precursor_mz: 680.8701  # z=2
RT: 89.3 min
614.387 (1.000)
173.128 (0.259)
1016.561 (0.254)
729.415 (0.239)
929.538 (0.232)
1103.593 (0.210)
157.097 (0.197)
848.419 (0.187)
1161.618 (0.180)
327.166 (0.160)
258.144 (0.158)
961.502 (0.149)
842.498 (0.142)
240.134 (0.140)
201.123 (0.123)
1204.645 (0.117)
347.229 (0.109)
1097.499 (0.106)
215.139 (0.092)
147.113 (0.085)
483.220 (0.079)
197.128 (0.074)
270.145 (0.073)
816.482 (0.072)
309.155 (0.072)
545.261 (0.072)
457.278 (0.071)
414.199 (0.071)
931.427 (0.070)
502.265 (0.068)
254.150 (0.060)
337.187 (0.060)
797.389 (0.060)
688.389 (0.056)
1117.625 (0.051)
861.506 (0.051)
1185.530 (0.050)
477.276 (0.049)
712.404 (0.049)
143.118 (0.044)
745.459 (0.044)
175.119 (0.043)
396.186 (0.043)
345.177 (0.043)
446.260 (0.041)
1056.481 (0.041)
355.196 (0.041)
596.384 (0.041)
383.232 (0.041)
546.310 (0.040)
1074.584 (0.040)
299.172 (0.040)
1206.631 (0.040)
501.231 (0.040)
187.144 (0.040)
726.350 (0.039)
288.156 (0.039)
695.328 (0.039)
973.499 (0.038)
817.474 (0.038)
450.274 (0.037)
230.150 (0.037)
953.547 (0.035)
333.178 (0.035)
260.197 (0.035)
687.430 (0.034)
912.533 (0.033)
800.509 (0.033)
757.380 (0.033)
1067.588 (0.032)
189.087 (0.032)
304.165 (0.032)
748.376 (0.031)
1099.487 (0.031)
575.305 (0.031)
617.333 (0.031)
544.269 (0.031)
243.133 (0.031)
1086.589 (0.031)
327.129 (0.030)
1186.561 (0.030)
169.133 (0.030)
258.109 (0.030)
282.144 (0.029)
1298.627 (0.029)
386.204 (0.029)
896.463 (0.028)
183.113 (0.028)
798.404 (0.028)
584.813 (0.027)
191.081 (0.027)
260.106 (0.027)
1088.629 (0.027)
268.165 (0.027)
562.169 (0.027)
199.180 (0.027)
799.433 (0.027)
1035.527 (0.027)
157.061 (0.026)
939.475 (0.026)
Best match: (carb)-LTSSSIDPGLSIK (0.99)
Mods: carbamylation on the N-terminus
Error: +0.8 ppm
Explained intensity: 52%
Bonds covered: 10 of 12
Protein: Deoxynucleotidyltransferase terminal-interacting protein 2 (DNTTIP2, Q5QJE6)
Taxon: Homo sapiens
Peaks accounted for: y1+ = 147.113 | b1+ = 157.097 | internal-SI-CO = 173.128 | internal-SI-H2O = 183.113 | internal-TS = 189.087 | internal-SI = 201.123 | a2+ = 230.150 | b2-H2O+ = 240.134 | b2+ = 258.144 | y2+ = 260.197 | internal-PGL = 268.165 | internal-SSI-H2O = 270.145 | internal-SSI = 288.156 | b3-H2O+ = 327.166 | b3+ = 345.177 | y3+ = 347.229 | internal-PGLS = 355.196 | b4-H2O+ = 414.199 | b5-H2O+ = 501.231 | y6+ = 614.387 | y7+ = 729.415 | y8+ = 842.498 | y9+ = 929.538 | y10+ = 1016.561 | y11+ = 1103.593 | y12+ = 1204.645

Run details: Source species: Homo sapiens. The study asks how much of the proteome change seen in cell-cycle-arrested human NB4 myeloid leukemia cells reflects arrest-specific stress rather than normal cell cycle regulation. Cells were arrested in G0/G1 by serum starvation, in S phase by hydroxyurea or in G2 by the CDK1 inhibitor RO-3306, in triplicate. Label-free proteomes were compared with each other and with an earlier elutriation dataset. Sample conditions: strain: NB4; material: cells; medium: RPMI-1640; method: label-free nanoLC-MS/MS, Q Exactive, Top10 HCD. The digestion used trypsin. The data were collected using HCD fragmentation.